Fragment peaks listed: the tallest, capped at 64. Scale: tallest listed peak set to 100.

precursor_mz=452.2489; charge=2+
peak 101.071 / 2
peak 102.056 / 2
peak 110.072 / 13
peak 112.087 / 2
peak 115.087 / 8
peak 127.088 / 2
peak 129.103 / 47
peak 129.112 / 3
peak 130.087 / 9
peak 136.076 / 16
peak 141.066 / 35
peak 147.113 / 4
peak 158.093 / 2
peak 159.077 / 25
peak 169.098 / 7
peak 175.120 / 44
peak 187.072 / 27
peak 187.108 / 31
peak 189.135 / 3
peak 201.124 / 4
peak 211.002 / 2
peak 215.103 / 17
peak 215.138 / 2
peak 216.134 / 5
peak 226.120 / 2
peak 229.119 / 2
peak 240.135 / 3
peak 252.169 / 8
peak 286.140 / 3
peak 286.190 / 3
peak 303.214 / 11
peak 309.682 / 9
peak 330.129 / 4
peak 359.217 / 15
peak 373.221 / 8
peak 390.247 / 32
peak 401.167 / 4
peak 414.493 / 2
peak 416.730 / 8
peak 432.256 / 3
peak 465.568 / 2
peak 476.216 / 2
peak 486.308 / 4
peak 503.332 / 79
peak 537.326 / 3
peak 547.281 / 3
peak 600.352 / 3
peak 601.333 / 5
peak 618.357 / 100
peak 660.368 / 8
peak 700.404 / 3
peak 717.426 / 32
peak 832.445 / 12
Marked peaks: y1 +R 175.120, y2 +K 303.214, y3 +S 390.247, y4 +L 503.332, y4++ 252.169, y5 +D 618.357, y5++ 309.682, y6 +V 717.426, y6++ 359.217, y7 +D 832.445, y7++ 416.730, b2 +AD 187.072, b3 +V 286.140, b4 +D 401.167, y1-NH3 158.093, y2-NH3 286.190, y3-NH3 373.221, y4-NH3 486.308, y5-H2O 600.352, y5-NH3 601.333, y6-NH3 700.404, a2 159.077, internal DV-CO 187.108, internal LS 201.124, internal DV 215.103, internal SK 216.134, internal DL 229.119, internal DVD 330.129, immonium R-NH3 112.087, immonium R 129.112
Matches:
1) ADVDLSKR | 99%
Modified residues: none
Mass error: +1.2 ppm
Explained intensity: 74%
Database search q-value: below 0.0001
Source protein: 40S ribosomal protein S18 (NCU00475, Q7RXX0)
Location: 50-57
Measured neutral mass: 902.483 Da
Residues whose order the peaks leave open: none

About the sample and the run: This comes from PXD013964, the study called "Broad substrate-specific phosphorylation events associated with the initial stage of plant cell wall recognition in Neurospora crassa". The biological material was derived from Neurospora crassa. Sample conditions: strain: FGSC 2489; genotype: wild type; medium: Vogel's salts, pre-grown on 2% sucrose; treatment: D-galacturonic acid + L-rhamnose; dose: 1 mM each; time: 2 minute. Cleaved with trypsin. Spectra from Q Exactive.